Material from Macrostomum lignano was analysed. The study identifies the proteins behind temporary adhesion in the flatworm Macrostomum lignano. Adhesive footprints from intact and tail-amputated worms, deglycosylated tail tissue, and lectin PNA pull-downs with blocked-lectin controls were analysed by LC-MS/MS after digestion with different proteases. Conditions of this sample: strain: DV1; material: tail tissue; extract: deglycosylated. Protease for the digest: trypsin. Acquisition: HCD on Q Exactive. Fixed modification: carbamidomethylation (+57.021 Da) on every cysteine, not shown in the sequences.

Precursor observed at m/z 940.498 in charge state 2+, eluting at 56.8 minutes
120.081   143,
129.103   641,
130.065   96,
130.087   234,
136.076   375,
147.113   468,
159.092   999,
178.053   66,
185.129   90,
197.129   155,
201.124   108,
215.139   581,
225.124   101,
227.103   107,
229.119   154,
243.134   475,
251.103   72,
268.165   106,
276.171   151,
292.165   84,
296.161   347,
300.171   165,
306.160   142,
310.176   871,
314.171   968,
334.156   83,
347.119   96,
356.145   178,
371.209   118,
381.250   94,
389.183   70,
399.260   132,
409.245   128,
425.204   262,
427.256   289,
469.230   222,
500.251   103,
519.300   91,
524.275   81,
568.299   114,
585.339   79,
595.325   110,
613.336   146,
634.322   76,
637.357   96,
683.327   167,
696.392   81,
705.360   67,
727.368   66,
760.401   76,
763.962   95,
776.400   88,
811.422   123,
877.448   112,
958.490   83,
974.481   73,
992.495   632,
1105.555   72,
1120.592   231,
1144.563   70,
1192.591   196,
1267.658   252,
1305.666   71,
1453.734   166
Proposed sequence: EIALWFKPEELVDYK 0.99
Modifications: none
Chemical formula: C91H134N18O25
Intensity explained: 82%
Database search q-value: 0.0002
Residues whose order the peaks leave open: E1-I2, P8-E10
Assignments: 159.092 W immonium, 314.171 b3, 310.176 y2, 129.103 y1-H2O, 992.495 y8, 215.139 a2, 243.134 b2, 147.113 y1, 136.076 Y immonium, 296.161 b3-H2O, 427.256 b4, 425.204 y3, 1267.658 y10, 130.087 y1-NH3, 1120.592 y9, 469.230 internal PEEL, 356.145 internal PEE, 683.327 internal PEELVD, 1453.734 y11, 300.171 internal LW, 276.171 internal FK, 613.336 b5, 120.081 F immonium, 306.160 internal WF-CO, 399.260 a4, 409.245 b4-H2O, 371.209 internal ALW, 568.299 internal PEELV, 595.325 b5-H2O, 227.103 internal PE, 225.124 b2-H2O, 637.357 y5, 185.129 internal IA, 292.165 y2-H2O, 334.156 internal WF, 524.275 y4, 585.339 a5, 760.401 b6, 974.481 y8-H2O, 727.368 y11++